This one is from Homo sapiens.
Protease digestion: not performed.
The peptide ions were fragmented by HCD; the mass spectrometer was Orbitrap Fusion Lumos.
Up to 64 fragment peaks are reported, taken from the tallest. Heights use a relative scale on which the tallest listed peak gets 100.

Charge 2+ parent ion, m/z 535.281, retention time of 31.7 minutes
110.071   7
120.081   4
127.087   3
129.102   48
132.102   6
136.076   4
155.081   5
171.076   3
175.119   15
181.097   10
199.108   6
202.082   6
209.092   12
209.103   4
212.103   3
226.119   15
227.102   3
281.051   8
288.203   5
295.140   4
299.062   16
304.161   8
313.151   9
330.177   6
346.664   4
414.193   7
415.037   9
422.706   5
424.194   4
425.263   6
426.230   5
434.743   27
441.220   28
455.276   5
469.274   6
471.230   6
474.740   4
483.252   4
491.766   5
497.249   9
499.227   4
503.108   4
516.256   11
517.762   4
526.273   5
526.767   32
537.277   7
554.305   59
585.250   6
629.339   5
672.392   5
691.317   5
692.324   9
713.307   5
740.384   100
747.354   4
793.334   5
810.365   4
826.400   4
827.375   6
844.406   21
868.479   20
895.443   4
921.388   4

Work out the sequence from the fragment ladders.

With m/z 535.281 and charge 2+, the precursor has a neutral mass of 1068.547 Da.

y series (read from the C-terminus; start 19.018, water plus a proton):
y1 175.119: +156.101 = R
y2 304.161: +129.042 = E
y3 441.220: +137.059 = H
y4 554.305: +113.085 = L/I
y5 740.384: +186.079 = W
y6 868.479: +128.095 = K
From the end of the y ladder to the whole peptide (MH+): 201.08 = possibly N + S

The b series goes from the N-terminus, and its starting value is a proton (1.007):
b2 202.082: +201.075 = possibly N + S
b3 330.177: +128.095 = K
b4 516.256: +186.079 = W
b5 629.339: +113.083 = L/I
b7 895.443: +266.104 = possibly E + H
From the end of the b ladder to the whole peptide (MH+, less water): 156.10 = R

From these steps alone: [201.075]KWLHER. Any L could be I.

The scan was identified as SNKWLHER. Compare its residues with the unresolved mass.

The gap of 201.075 is SN, calculated 201.075.
The peptide's calculated mass is 1068.546 Da.

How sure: near certain
Fragment assignments: 110.071 imm H; 175.119 y1; 202.082 b2; 304.161 y2; 313.151 b3-NH3; 330.177 b3; 424.194 y3-NH3; 426.230 y6-NH3 2+; 434.743 y6 2+; 441.220 y3; 483.252 y7-NH3 2+; 491.766 y7 2+; 499.227 b4-NH3; 516.256 b4; 526.273 parent-H2O 2+; 526.767 parent-NH3 2+; 537.277 y4-NH3; 554.305 y4; 629.339 b5; 740.384 y5; 868.479 y6; 895.443 b7